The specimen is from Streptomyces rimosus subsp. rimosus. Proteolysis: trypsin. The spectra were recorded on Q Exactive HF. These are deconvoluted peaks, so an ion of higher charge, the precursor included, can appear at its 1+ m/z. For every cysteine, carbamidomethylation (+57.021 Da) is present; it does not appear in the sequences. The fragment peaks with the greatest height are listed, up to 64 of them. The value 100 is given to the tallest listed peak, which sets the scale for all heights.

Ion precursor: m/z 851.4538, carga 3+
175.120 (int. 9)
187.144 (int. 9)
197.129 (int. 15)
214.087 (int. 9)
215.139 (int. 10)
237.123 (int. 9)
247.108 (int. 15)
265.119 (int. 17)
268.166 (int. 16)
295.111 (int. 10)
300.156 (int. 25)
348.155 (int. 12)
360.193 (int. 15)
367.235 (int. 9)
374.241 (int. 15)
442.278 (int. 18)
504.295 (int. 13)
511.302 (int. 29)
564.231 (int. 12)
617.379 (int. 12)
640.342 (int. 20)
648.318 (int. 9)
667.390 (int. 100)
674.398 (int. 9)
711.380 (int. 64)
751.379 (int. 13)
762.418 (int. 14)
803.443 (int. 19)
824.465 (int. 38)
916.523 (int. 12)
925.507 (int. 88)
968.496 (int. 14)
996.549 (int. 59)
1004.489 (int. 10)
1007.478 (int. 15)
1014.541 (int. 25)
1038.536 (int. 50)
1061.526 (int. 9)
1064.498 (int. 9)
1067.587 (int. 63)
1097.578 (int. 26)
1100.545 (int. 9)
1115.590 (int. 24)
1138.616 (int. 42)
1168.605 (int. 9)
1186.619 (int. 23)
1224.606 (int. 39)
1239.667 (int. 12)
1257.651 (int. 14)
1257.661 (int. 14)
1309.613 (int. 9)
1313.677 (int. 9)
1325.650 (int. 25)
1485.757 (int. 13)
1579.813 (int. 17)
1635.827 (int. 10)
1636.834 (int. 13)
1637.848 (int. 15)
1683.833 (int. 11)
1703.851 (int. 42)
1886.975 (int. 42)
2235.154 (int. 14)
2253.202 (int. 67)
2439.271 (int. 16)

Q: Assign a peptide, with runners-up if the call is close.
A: IGEPVAVHLGPGADTAAATLAEHGAVK
Est. probability: 99%

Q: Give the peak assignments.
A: int(TL-CO) at 187.144, int(PV) at 197.129, int(TL) at 215.139, int(PVA) at 268.166, b3 at 300.156, int(PVAV) at 367.235, y4 at 374.241, int(PVAVH) at 504.295, y5 at 511.302, int(PVAVHL) at 617.379, y6 at 640.342, y7 at 711.380, b8 at 803.443, y8 at 824.465, b9 at 916.523, y9 at 925.507, y10 at 996.549, y11 at 1067.587, y12 at 1138.616, y13 at 1239.667, b14 at 1313.677, y17 at 1579.813, y18 at 1636.834, y18+i at 1637.848, y20 at 1886.975, y24 at 2253.202, y26 at 2439.271

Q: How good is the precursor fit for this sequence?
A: The computed m/z is 851.4538; the error is therefore 0.0 ppm.

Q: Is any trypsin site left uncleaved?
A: None present.

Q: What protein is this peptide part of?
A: Acryloyl-CoA reductase electron transfer subunit beta (acrA, A0ABY3ZAH2), residues 29 to 55.